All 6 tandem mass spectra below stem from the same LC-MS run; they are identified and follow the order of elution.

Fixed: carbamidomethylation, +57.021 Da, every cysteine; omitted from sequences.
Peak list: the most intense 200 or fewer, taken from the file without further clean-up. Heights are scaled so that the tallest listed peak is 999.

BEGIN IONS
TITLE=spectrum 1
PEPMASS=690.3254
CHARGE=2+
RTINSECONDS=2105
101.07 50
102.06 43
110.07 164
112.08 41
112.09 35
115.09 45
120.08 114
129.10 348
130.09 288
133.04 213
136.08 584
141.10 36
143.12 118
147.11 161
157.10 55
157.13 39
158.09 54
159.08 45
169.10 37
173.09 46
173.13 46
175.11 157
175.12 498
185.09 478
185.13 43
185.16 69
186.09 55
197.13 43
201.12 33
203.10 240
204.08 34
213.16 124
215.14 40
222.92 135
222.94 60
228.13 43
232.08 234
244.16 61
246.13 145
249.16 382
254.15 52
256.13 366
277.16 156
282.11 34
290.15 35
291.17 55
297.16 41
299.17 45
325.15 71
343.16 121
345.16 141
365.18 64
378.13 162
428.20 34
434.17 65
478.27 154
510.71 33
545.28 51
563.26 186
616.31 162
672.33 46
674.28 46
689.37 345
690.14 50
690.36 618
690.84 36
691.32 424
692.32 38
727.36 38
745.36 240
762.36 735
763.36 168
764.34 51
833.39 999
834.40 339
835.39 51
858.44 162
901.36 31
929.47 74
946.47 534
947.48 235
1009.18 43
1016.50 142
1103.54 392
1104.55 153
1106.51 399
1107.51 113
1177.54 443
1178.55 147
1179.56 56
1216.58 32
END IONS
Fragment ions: 101.07: immonium Q, 112.09: immonium R-NH3, 133.04: immonium C(cam), 157.13: internal LA-CO, 158.09: y1-NH3, 173.09: internal TA, 175.11: a2, 175.12: y1, 185.09: b2-H2O, 185.13: internal LA, 203.10: b2, 204.08: internal AC-CO, 232.08: internal AC, 256.13: b3-H2O, 290.15: y2, 345.16: internal ACL, 434.17: b4, 563.26: y4, 674.28: y5-NH3, 762.36: y6, 763.36: y6 iso1, 833.39: y7, 834.40: y7 iso1, 929.47: y8-NH3, 946.47: y8, 947.48: y8 iso1, 1106.51: y9, 1107.51: y9 iso1, 1177.54: y10, 1178.55: y10 iso1, 1179.56: y10 iso2
Interpretation: TTACLAAQCIDR
Conf.: 99%
Next best: -
Stretches of unproven order: A7-Q8, C9-I10

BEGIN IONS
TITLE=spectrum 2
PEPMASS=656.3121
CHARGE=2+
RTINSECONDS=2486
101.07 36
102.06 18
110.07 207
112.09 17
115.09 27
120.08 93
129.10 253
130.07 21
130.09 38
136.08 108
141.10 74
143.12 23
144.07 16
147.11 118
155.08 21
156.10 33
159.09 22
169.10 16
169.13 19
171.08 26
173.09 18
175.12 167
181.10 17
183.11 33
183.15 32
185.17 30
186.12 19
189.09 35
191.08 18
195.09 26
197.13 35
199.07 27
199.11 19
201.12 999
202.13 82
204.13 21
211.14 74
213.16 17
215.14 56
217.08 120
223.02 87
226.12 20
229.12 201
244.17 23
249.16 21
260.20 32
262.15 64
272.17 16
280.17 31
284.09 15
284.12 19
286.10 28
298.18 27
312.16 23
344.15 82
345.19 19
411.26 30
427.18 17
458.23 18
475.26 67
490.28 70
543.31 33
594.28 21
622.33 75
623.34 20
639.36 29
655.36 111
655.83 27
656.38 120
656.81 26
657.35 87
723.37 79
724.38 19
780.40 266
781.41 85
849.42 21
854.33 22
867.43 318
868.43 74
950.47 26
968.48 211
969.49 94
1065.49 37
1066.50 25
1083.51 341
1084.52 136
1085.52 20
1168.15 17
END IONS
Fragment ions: 112.09: immonium R-NH3, 120.08: immonium F, 171.08: internal TS-H2O, 175.12: y1, 189.09: internal TS, 199.07: internal DT-H2O, 201.12: a2, 202.13: a2 iso1, 217.08: internal DT, 229.12: b2, 262.15: y2, 344.15: b3, 427.18: b4-H2O, 458.23: y4-NH3, 475.26: y4, 622.33: y5, 623.34: y5 iso1, 723.37: y6, 724.38: y6 iso1, 780.40: y7, 781.41: y7 iso1, 849.42: y8-H2O, 867.43: y8, 868.43: y8 iso1, 950.47: y9-H2O, 968.48: y9, 969.49: y9 iso1, 1065.49: y10-H2O, 1066.50: y10-H2O iso1, 1083.51: y10, 1084.52: y10 iso1, 1085.52: y10 iso2
Interpretation: DIDTSGTFNVSR
Conf.: 99%
Next best: -
Stretches of unproven order: D1-I2, N9-V10

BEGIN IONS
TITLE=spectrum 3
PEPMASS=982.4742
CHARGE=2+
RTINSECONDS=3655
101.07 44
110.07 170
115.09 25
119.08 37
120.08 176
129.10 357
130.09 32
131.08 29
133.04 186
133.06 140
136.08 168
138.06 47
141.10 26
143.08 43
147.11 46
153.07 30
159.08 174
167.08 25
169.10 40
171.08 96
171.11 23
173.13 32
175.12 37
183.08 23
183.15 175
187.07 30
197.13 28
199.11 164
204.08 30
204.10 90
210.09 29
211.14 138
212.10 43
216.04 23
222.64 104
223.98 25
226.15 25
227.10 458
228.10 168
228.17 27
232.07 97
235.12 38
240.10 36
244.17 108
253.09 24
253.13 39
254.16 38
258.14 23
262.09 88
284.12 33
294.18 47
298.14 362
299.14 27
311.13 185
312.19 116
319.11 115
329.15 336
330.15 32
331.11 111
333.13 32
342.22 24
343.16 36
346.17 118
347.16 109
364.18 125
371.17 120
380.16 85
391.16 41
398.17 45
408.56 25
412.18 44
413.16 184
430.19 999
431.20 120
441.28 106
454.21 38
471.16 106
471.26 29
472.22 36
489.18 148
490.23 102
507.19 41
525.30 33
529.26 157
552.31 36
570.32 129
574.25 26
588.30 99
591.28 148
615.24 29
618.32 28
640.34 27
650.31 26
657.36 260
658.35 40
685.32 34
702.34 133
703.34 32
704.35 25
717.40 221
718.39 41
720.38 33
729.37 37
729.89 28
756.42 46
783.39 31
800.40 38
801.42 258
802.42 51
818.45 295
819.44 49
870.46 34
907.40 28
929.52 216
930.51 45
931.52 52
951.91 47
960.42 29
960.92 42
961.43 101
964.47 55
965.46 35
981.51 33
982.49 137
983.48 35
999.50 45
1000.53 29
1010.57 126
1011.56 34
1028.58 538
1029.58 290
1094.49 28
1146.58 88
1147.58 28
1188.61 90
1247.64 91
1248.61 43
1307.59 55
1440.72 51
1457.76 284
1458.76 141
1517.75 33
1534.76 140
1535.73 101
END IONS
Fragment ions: 120.08: immonium F, 131.08: a2, 133.04: immonium C(cam), 133.06: y1, 159.08: b2, 187.07: y2-NH3, 204.10: y2, 228.10: b3-H2O, 294.18: internal PLT-H2O, 298.14: internal PEA, 312.19: internal PLT, 329.15: b4-H2O, 330.15: b4-H2O iso1, 342.22: internal NVK, 343.16: internal ENV, 347.16: b4, 371.17: internal CPL, 391.16: internal FEN, 412.18: y4-H2O, 413.16: y4-NH3, 430.19: y4, 431.20: y4 iso1, 441.28: internal NVKV, 471.26: internal ENVK, 472.22: internal TCPL, 489.18: b5-H2O, 490.23: internal FENV, 507.19: b5, 529.26: y5, 588.30: internal PLTFE, 640.34: y6-NH3, 657.36: y6, 702.34: internal PLTFEN, 720.38: y13-H2O^2, 756.42: y7, 800.40: y14-H2O^2, 870.46: y8, 999.50: y9, 1094.49: b10, 1146.58: y10, 1147.58: y10 iso1, 1247.64: y11, 1307.59: b12, 1457.76: y13, 1458.76: y13 iso1, 1534.76: b14
Interpretation: ASSTCPLTFENVKVPEAN
Conf.: 99%
Next best: -
Stretches of unproven order: A1-S2, S3-T4, P6-L7, P15-E16

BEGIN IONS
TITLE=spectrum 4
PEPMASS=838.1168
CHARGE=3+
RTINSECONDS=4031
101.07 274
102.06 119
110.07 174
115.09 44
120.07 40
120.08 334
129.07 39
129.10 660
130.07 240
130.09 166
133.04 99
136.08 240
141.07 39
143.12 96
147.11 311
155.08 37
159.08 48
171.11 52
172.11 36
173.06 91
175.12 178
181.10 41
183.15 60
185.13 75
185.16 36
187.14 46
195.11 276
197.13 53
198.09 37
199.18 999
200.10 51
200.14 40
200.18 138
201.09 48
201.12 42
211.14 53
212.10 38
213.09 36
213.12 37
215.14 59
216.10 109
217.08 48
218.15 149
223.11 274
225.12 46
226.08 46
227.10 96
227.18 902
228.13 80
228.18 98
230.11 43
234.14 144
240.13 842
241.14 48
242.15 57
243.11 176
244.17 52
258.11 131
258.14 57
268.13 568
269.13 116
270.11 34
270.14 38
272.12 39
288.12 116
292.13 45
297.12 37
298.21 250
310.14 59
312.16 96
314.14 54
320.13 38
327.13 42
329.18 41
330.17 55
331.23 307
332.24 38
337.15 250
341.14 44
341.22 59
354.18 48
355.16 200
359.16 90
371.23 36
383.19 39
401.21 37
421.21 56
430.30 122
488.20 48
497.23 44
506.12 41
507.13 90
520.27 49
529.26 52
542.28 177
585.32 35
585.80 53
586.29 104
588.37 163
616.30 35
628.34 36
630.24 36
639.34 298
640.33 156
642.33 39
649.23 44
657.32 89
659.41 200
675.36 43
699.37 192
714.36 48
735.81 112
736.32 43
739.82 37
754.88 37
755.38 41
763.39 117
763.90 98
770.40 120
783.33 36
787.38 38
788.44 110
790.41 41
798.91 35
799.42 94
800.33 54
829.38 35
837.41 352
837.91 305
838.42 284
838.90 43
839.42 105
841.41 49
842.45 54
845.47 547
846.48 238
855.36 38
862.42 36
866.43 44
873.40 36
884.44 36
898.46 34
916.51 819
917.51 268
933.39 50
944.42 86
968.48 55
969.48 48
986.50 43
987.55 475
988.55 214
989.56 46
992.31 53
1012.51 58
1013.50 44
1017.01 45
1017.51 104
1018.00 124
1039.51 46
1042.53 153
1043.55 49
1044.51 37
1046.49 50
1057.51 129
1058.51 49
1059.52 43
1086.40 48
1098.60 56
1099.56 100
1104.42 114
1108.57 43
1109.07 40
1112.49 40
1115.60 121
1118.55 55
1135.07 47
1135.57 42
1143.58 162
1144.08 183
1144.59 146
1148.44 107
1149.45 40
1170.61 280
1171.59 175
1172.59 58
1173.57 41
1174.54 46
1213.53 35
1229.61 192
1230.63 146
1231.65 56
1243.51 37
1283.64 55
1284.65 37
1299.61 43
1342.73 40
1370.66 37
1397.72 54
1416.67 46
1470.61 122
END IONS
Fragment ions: 101.07: immonium Q, 102.06: immonium E, 129.07: internal AG, 129.10: y1-H2O, 130.09: y1-NH3, 141.07: internal AS-H2O, 143.12: internal AV-CO, 147.11: y1, 159.08: internal AS, 171.11: internal AV, 172.11: internal QA-CO, 185.13: internal LA, 199.18: a2, 200.10: internal QA, 200.14: y2-H2O, 200.18: a2 iso1, 201.09: internal EA, 201.12: y2-NH3, 212.10: internal ASA-H2O, 217.08: internal SE, 218.15: y2, 227.18: b2, 228.13: internal IN, 228.18: b2 iso1, 230.11: internal ASA, 240.13: internal EK-H2O, 241.14: internal EK-H2O iso1, 242.15: internal QI, 243.11: internal NQ, 258.11: internal EQ, 258.14: internal EK, 270.11: internal ASE-H2O, 288.12: internal ASE, 298.21: b3, 314.14: internal NQA, 329.18: internal AEK, 331.23: y3, 332.24: y3 iso1, 359.16: internal ASEA, 371.23: internal SAVL, 401.21: internal LASE, 430.30: y4, 585.32: b6, 585.80: b11^2, 588.37: y6, 659.41: y7, 699.37: b13^2, 714.36: b7, 754.88: b14-NH3^2, 755.38: b14-NH3^2 iso1, 763.39: b14^2, 763.90: b14^2 iso1, 788.44: y8, 790.41: b15-NH3^2, 798.91: b15^2, 842.45: b8, 845.47: y9, 846.48: y9 iso1, 916.51: y10, 917.51: y10 iso1, 987.55: y11, 988.55: y11 iso1, 1042.53: b10, 1098.60: y12-NH3, 1099.56: y22-NH3^2, 1115.60: y12, 1135.07: y23-NH3^2, 1135.57: y23-NH3^2 iso1, 1143.58: y23^2, 1144.08: y23^2 iso1, 1144.59: y23^2 iso2, 1170.61: b11, 1342.73: y14, 1397.72: b13
Interpretation: ILASEAEKAEQINQAAGEASAVLAK
Conf.: 99%
Next best: -
Stretches of unproven order: S4-A6, A9-E10, I12-N13, S20-A21

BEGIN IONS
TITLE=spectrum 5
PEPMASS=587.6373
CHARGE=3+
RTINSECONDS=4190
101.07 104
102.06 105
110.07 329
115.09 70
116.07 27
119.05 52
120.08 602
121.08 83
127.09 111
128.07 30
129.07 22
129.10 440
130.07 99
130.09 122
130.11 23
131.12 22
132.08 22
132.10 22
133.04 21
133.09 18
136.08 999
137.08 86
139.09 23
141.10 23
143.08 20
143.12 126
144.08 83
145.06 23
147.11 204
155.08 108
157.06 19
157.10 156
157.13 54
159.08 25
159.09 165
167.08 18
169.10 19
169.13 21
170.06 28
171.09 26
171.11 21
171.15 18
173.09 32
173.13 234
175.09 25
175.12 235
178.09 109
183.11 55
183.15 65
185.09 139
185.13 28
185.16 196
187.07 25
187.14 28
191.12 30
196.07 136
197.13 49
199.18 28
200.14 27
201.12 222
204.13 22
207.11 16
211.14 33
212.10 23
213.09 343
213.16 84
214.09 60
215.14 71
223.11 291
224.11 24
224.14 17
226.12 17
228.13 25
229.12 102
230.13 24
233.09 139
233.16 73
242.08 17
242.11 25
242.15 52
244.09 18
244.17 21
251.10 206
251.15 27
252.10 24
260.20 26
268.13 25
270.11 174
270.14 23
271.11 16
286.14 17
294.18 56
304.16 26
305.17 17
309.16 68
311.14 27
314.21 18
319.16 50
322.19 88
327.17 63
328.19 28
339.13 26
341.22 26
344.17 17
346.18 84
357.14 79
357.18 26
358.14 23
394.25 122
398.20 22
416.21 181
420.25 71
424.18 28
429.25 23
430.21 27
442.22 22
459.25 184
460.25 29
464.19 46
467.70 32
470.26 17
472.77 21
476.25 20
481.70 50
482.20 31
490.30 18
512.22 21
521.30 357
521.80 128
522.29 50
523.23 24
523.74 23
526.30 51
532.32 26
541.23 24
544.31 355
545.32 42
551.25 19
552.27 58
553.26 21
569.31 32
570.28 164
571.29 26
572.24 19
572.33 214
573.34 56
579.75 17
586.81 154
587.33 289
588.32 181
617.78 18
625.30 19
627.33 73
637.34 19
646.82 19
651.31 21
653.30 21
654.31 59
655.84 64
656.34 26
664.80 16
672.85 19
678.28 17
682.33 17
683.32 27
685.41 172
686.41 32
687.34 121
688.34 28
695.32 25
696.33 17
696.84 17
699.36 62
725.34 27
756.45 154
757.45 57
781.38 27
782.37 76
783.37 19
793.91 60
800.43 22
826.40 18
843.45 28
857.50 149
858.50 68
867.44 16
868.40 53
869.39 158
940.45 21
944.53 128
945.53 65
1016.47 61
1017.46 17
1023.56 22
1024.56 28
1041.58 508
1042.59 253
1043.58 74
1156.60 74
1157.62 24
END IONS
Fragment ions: 110.07: immonium H, 120.08: immonium F, 121.08: immonium F iso1, 127.09: internal GP-CO, 136.08: immonium Y, 137.08: immonium Y iso1, 145.06: internal SG, 155.08: internal GP, 157.10: internal PS-CO, 157.13: internal AI-CO, 167.08: internal PS-H2O, 173.09: internal TA, 173.13: internal SL-CO, 175.12: y1, 183.11: internal SL-H2O, 185.09: internal PS, 185.13: internal AI, 201.12: internal SL, 213.09: internal PD, 223.11: a2, 224.11: a2 iso1, 230.13: y3^2, 233.09: b2-H2O, 242.11: internal SGP, 251.10: b2, 251.15: internal LH, 252.10: b2 iso1, 268.13: internal PST-H2O, 270.11: internal GPD, 271.11: internal GPD iso1, 286.14: internal PST, 322.19: y2, 346.18: b3-H2O, 357.14: internal SGPD, 358.14: internal SGPD iso1, 420.25: y7-H2O^2, 429.25: y7^2, 442.22: y3-NH3, 459.25: y3, 470.26: internal PSTAI, 472.77: y8^2, 521.30: y9^2, 521.80: y9^2 iso1, 522.29: y9^2 iso2, 572.33: y4, 573.34: y4 iso1, 627.33: y11^2, 655.84: y12^2, 656.34: y12^2 iso1, 685.41: y5, 686.41: y5 iso1, 699.36: y13^2, 756.45: y6, 757.45: y6 iso1, 857.50: y7, 944.53: y8, 945.53: y8 iso1, 1023.56: y9-H2O, 1024.56: y9-NH3, 1041.58: y9, 1042.59: y9 iso1, 1156.60: y10
Interpretation: YSLSGPDPSTAILHFR
Conf.: 99%
Next best: -
Stretches of unproven order: Y1-S2

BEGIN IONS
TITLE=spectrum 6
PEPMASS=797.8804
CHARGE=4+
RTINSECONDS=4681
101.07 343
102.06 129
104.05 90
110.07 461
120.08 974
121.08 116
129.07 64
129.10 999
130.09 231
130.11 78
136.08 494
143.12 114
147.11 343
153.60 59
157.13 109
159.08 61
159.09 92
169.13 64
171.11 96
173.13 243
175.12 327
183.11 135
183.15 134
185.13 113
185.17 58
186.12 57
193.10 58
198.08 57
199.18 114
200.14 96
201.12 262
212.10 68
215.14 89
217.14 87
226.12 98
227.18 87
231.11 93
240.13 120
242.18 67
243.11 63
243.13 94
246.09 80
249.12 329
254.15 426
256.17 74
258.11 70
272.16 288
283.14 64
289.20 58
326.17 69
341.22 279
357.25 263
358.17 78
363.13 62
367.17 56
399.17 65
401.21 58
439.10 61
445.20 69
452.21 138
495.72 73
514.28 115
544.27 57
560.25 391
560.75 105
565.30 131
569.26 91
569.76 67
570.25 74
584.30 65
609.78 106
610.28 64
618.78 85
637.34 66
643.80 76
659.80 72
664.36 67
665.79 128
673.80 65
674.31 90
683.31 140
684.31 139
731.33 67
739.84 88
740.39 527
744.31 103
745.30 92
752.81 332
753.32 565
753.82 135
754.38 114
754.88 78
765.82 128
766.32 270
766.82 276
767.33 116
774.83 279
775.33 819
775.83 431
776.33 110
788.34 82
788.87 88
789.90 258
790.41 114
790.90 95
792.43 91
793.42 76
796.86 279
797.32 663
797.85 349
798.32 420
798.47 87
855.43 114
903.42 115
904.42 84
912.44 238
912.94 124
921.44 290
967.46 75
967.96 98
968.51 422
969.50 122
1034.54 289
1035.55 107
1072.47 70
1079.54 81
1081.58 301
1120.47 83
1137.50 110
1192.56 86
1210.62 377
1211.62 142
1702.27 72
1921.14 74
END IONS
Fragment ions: 101.07: immonium Q, 102.06: a1, 104.05: immonium M, 110.07: immonium H, 120.08: immonium F, 121.08: immonium F iso1, 129.10: y1-H2O, 130.09: y1-NH3, 130.11: y1-H2O iso1, 147.11: y1, 249.12: a2, 341.22: internal QVL, 452.21: y4, 495.72: b8-H2O^2, 560.25: b9-H2O^2, 560.75: b9-H2O^2 iso1, 565.30: y5, 569.26: b9^2, 569.76: b9^2 iso1, 609.78: b10-H2O^2, 610.28: b10-H2O^2 iso1, 618.78: b10^2, 637.34: y11-H2O^2, 664.36: y6, 673.80: b11-H2O^2, 674.31: b11-NH3^2, 731.33: b12-NH3^2, 739.84: b12^2, 754.38: y13^2, 789.90: y14^2, 792.43: y7, 793.42: y7 iso1, 855.43: y15^2, 903.42: b7-H2O, 904.42: b7-H2O iso1, 912.44: y16^2, 912.94: y16^2 iso1, 967.46: y17-H2O^2, 967.96: y17-NH3^2, 1034.54: y9, 1035.55: y9 iso1, 1120.47: b9-NH3, 1137.50: b9
Interpretation: EFQEHHLSEVQNMASEEKLEQVLSSMK selected as M+1
Conf.: 85%
Next best: -
Stretches of unproven order: E1-E9, S15-K18, L19-E20, S24-M26

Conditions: Sample: Homo sapiens. The peptide ions were fragmented by HCD.